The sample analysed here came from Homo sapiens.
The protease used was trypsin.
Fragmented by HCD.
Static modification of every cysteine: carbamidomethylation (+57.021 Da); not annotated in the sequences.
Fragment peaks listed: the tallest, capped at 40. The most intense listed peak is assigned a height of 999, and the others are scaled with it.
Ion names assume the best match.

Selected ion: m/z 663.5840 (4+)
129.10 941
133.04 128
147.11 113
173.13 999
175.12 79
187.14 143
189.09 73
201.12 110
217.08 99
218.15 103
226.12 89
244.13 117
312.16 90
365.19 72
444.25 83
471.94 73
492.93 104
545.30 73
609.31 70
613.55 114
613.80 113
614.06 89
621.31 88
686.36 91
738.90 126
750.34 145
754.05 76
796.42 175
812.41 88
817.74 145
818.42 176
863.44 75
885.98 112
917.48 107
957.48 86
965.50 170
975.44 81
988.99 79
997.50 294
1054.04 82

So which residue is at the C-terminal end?
Residue: lysine (K).

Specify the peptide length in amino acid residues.
It has 22 residues.

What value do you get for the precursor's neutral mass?
From (m/z − 1.00728) × 4 we get 2650.307 Da.

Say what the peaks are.
129.10 -> y1-H2O, 133.04 -> imm(C(cam)), 147.11 -> y1, 173.13 -> a2, 189.09 -> int DT-CO, 201.12 -> b2, 217.08 -> int DT, 218.15 -> y2, 244.13 -> int KD, 365.19 -> y3, 444.25 -> b4, 492.93 -> y12³⁺, 545.30 -> b5, 613.55 -> y20⁴⁺, 613.80 -> y20⁴⁺ 13C, 621.31 -> y5, 738.90 -> y12²⁺, 750.34 -> y6, 796.42 -> y13²⁺, 817.74 -> y20³⁺, 818.42 -> b7, 863.44 -> y7

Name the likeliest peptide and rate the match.
SIKDTICNQDERISKLEQQM(ox)AK
Probability: 99%